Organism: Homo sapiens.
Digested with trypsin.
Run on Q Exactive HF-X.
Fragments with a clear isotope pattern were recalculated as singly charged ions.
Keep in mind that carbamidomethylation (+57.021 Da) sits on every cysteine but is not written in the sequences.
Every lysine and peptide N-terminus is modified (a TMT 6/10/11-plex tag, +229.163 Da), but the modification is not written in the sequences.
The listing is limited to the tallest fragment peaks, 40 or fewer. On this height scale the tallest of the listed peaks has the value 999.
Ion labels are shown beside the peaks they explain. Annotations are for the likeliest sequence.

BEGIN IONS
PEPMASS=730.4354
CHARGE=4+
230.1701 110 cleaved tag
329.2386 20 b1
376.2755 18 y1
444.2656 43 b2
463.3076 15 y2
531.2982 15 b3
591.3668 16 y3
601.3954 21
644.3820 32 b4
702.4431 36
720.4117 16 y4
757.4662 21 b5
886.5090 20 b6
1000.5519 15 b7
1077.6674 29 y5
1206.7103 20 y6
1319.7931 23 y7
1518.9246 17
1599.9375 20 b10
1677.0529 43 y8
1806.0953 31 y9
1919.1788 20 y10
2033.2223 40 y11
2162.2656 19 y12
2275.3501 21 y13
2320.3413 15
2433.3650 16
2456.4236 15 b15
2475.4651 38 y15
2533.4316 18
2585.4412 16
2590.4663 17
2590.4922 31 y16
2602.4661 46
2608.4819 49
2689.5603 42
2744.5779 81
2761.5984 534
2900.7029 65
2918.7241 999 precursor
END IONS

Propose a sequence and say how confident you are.
VDSLLENLEKIEKEQSK (almost certain)